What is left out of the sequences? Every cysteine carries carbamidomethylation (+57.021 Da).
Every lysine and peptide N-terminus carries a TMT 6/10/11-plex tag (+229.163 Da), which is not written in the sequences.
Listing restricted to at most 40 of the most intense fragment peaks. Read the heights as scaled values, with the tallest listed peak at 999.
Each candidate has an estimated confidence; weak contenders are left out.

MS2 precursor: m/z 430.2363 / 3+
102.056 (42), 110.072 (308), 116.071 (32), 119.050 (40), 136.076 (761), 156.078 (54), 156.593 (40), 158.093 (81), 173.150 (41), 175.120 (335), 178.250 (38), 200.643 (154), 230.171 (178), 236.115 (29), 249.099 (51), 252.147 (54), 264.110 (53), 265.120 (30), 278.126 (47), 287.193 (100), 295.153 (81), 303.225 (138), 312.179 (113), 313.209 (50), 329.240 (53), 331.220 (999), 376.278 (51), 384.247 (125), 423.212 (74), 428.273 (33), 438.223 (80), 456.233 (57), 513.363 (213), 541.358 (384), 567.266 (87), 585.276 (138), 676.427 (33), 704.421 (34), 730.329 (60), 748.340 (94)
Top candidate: unknown

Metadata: Material from Desulfitobacterium hafniense DCB-2 was analysed. Experimental condition: strain: DCB-2; material: cells; extract: OFF-Gel peptide fraction; fraction: 10. Proteins were digested with trypsin. Tandem mass spectra were obtained on Orbitrap Fusion Lumos by means of HCD fragmentation.